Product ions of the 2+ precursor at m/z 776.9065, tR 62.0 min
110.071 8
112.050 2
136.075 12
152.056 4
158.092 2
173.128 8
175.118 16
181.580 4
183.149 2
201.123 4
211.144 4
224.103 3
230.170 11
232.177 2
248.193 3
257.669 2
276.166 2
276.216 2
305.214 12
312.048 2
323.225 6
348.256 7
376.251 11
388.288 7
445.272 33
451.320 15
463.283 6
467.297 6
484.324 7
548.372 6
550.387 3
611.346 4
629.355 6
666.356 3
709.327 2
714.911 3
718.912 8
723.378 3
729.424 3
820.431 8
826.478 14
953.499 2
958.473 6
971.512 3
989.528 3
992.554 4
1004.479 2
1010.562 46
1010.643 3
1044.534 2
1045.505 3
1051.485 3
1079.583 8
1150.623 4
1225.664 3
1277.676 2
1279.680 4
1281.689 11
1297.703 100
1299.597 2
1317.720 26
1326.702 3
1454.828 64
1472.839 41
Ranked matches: {"(tmtpro)-AS(ph)PSPSGTPLVR": 0.95}
Monoisotopic mass: 1551.7983 Da
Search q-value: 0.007
Observed mass: 1551.798 Da
Termini: one end was not made by the enzyme
Residues whose order the peaks leave open: P3-S4, S6-T8, P9-V11
Peak labels:
110.071 8 ?
112.050 2 ?
136.075 12 ?
152.056 4 ?
158.092 2 y1-NH3
173.128 8 ?
175.118 16 y1
181.580 4 ?
183.149 2 ?
201.123 4 ?
211.144 4 ?
224.103 3 ?
230.170 11 ?
232.177 2 ?
248.193 3 ?
257.669 2 ?
276.166 2 ?
276.216 2 ?
305.214 12 intact tag
312.048 2 ?
323.225 6 ?
348.256 7 a1
376.251 11 b1
388.288 7 ?
445.272 33 b2-H3PO4
451.320 15 ?
463.283 6 ?
467.297 6 y4-NH3
484.324 7 y4
548.372 6 ?
550.387 3 ?
611.346 4 ?
629.355 6 b4-H3PO4
666.356 3 ?
709.327 2 b4-H2O
714.911 3 ?
718.912 8 ?
723.378 3 ?
729.424 3 y7
820.431 8 ?
826.478 14 y8
953.499 2 ?
958.473 6 ?
971.512 3 b8-H3PO4
989.528 3 ?
992.554 4 y10-H2O
1004.479 2 ?
1010.562 46 y10
1010.643 3 ?
1044.534 2 ?
1045.505 3 ?
1051.485 3 b8-H2O
1079.583 8 y11-H3PO4
1150.623 4 ?
1225.664 3 ?
1277.676 2 ?
1279.680 4 ?
1281.689 11 ?
1297.703 100 ?
1299.597 2 ?
1317.720 26 ?
1326.702 3 ?
1454.828 64 ?
1472.839 41 ?

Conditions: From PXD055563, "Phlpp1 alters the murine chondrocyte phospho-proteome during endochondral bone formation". The biological material was derived from Mus musculus. Sample conditions: material: chondrocytes; extract: phosphopeptide enriched (Fe-NTA); fraction: 04. enzyme=trypsin. Source instrument: Orbitrap Fusion Lumos.